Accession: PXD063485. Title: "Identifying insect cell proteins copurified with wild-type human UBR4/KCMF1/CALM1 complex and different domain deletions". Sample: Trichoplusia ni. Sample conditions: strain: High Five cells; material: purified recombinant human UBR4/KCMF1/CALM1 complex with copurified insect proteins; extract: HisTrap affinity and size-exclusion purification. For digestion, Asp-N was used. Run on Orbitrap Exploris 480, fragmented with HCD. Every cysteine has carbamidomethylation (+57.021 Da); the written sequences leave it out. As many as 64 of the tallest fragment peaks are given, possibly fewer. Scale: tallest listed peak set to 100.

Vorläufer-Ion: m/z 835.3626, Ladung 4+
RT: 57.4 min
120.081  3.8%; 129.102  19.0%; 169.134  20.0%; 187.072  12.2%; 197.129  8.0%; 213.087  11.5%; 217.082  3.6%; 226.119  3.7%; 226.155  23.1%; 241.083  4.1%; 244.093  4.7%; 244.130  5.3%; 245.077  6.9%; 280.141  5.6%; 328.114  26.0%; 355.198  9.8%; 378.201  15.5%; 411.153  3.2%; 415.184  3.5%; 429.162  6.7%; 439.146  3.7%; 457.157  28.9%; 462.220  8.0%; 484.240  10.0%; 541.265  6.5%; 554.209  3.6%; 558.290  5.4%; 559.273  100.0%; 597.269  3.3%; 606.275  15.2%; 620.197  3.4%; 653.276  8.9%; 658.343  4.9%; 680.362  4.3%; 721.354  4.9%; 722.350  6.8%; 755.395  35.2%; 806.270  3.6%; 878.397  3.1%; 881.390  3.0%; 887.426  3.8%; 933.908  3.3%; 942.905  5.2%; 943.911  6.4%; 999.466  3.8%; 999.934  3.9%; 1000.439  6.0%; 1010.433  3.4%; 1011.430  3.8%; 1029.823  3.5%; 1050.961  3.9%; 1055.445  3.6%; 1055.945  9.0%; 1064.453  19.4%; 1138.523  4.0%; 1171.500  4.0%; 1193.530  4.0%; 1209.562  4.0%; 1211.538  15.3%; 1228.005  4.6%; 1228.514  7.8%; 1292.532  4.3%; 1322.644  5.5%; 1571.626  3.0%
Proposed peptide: DKNSLYCEKALGECSEGGEPDDEPVPKEEG
Confidence: confident
Alternative assignments: none close
Modifications: only the fixed ones; Molecular formula: C137H212N36O57S2; Monoisotopic mass: 3337.4238 Da; Bonds covered: 18 of 29; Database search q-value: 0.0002; Source protein: Ankyrin repeat domain-containing protein 17 isoform X1 (LOC113496677, A0A7E5VUF2); Position in protein: 1682-1711; Measured neutral mass: 3337.421 Da
Peak annotations: y5 (559.273), y7 (755.395), int EPDD (457.157), int PDD (328.114), int PK (226.155), int PV-CO (169.134), b19^2+ (1064.453), y7^2+ (378.201), y11 (1211.538), y11^2+ (606.275), y2-H2O (187.072), int PD (213.087), int PKEE (484.240), int PKE (355.198), b19-NH3^2+ (1055.945), int PDDEPV (653.276), int PV (197.129), y4 (462.220), b22^2+ iso1 (1228.514), int DE (245.077), b5-NH3 (541.265), b18^2+ iso1 (1000.439), y5^2+ (280.141), b11 (1322.644), b5 (558.290), b2 (244.130), b16^2+ (942.905), b6 (721.354), y6 (658.343), int EGG (244.093), b22^2+ (1228.005), int PVPKEE (680.362), b23^2+ (1292.532), b10 (1209.562), y11-H2O (1193.530), b9 (1138.523), b18^2+ (999.934), b8 iso1 (1011.430), y9 (999.466), b2-H2O (226.119), b19-H2O^2+ (1055.445), int PDDEP (554.209), int SE (217.082), b8 (1010.433), y11-H2O^2+ (597.269), b16-H2O^2+ (933.908), b15^2+ (878.397), b7 (881.390)